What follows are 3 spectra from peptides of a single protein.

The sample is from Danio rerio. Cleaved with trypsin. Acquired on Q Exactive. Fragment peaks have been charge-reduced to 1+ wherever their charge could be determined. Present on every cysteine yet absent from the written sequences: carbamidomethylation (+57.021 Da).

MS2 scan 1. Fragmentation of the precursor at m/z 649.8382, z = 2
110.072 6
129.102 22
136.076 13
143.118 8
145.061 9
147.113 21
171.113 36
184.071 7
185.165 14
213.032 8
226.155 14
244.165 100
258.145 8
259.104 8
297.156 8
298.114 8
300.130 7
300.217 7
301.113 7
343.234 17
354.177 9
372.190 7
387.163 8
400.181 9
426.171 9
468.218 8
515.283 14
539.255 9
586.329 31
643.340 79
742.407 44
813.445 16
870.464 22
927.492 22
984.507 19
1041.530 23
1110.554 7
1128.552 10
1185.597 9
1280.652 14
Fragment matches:
129.102: y1-H2O
143.118: a2
145.061: internal-GS
147.113: y1
171.113: b2
226.155: y2-H2O
244.165: y2
258.145: b3
259.104: internal-GSGG
297.156: b4-H2O
301.113: internal-GAGD
343.234: y3
354.177: b5-H2O
372.190: b5
468.218: b7-H2O
515.283: y5
539.255: b8-H2O
643.340: y7
742.407: y8
813.445: y9
870.464: y10
927.492: y11
984.507: y12
1041.530: y13
1110.554: y14-H2O
1128.552: y14
1185.597: y15
Leading candidate: LGSGGGGAVGAGDVPK, firm

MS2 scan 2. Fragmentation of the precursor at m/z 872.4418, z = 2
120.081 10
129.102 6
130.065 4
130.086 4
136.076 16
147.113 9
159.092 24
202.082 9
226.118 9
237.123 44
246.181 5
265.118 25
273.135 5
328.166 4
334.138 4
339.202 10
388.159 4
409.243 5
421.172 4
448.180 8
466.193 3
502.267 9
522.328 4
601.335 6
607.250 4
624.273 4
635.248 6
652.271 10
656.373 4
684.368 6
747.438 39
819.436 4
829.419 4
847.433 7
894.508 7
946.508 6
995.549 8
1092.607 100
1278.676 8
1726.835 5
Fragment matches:
120.081: immonium F
129.102: y1-H2O
130.086: y1-NH3
136.076: immonium Y
147.113: y1
159.092: immonium W
202.082: internal-SN
226.118: internal-PQ
237.123: a2
246.181: y2
265.118: b2
334.138: b3-H2O
339.202: internal-PQL
388.159: internal-SNW
409.243: y3
448.180: b4-H2O
466.193: b4
502.267: internal-PQLY
522.328: y4
601.335: internal-PQLYV
624.273: a5
635.248: b5-NH3
652.271: b5
684.368: internal-PTFPQL
747.438: y6
894.508: y7
995.549: y8
1092.607: y9
1278.676: y10
Leading candidate: TYSNWPTFPQLYVK, firm

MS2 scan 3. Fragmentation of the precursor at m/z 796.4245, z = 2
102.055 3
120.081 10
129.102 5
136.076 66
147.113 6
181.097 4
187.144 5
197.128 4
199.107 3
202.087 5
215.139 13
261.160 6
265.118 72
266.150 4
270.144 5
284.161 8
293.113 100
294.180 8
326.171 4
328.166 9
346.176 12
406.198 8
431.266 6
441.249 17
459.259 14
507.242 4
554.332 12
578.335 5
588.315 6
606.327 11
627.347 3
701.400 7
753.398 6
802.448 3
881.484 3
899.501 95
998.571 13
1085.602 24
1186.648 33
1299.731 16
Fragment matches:
102.055: immonium E
120.081: immonium F
129.102: y1-H2O
136.076: immonium Y
147.113: y1
181.097: internal-PT-H2O
187.144: internal-IT-CO
197.128: internal-VP
199.107: internal-PT
215.139: internal-IT
261.160: internal-FL
265.118: a2
266.150: internal-SVP-H2O
284.161: internal-SVP
293.113: b2
294.180: y2
328.166: internal-PTF-H2O
346.176: internal-PTF
406.198: b3
441.249: y3
459.259: internal-PTFL
507.242: b4
554.332: y4
606.327: internal-PTFLF
701.400: y5
753.398: internal-PTFLFF
802.448: y6
881.484: y7-H2O
899.501: y7
998.571: y8
1085.602: y9
1186.648: y10
1299.731: y11
Leading candidate: YEITSVPTFLFFK, firm

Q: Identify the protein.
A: Glutaredoxin 3 (glrx3, Q5XJ54).

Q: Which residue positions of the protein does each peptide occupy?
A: YEITSVPTFLFFK (71-83), LGSGGGGAVGAGDVPK (106-121), TYSNWPTFPQLYVK (286-299).

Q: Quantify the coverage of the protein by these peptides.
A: They account for 43 of the protein's 326 residues (13%).